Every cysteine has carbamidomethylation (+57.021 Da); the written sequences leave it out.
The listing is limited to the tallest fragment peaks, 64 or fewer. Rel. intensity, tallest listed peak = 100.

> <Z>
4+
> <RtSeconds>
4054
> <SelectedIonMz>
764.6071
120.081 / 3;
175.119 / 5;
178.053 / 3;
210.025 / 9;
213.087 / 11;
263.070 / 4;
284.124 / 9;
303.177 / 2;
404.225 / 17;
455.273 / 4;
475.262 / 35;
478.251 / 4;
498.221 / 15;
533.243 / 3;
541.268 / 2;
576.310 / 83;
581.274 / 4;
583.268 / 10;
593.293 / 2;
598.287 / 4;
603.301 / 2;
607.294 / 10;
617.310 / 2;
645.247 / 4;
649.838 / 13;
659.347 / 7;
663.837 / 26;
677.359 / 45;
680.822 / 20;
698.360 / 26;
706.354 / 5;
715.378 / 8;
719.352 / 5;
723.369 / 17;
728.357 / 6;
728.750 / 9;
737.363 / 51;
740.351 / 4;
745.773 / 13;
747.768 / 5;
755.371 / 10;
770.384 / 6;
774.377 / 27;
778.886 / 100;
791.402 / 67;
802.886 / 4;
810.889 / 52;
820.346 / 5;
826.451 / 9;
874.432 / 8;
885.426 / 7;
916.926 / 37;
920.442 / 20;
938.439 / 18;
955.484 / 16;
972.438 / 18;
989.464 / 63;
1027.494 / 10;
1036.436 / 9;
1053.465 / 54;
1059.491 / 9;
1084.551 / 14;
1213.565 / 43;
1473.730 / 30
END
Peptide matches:
1. NALRNEKEEELFM[Oxidation]PDAVDM[Oxidation]NTTATQR	0.99
Chemical formula: C125H203N37O48S2
Precursor mass error: -1.0 ppm
Explained intensity: 66%
Backbone bonds with an ion: 19 of 25
Protein: GTP-binding protein YPTC5 (YPTC5, Q39573)
Organism: Chlamydomonas reinhardtii
Order not shown by the fragments: N1-R4, N5-E6, P14-D15, A16-V17
Peak assignments: 175.119 is y1 | 303.177 is y2 | 404.225 is y3 | 475.262 is y4 | 576.310 is y5 | 677.359 is y6 | 791.402 is y7 | 938.439 is y8 | 1053.465 is y9 | 455.273 is b4 | 698.360 is b6 | 826.451 is b7 | 478.251 is b8^2 | 1084.551 is b9 | 607.294 is b10^2 | 663.837 is b11^2 | 1473.730 is b12 | 737.363 is b12^2 | 810.889 is b13^2 | 916.926 is b15^2 | 1059.491 is b18^2 | 659.347 is y6-H2O | 774.377 is y7-NH3 | 989.464 is y9-CH4SO | 1036.436 is y9-NH3 | 598.287 is b10-H2O^2 | 728.357 is b12-H2O^2 | 213.087 is internal-PD | 263.070 is internal-DM[Oxidation] | 284.124 is internal-PDA | 498.221 is internal-PDAVD | 120.081 is immonium F

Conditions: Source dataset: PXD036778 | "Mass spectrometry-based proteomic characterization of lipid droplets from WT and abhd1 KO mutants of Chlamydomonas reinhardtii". The biological material was derived from Chlamydomonas reinhardtii. Lipid droplets were isolated from nitrogen-starved Chlamydomonas reinhardtii wild type and two abhd1 insertional knockout mutants. Label-free proteomics compares the LD protein composition between the mutants and wild type, with three replicates each. Sample details: material: isolated lipid droplets; treatment: nitrogen starvation; genotype: abhd1-2 knockout. Peptides were produced with trypsin as the protease. The measurements were made on Q Exactive HF.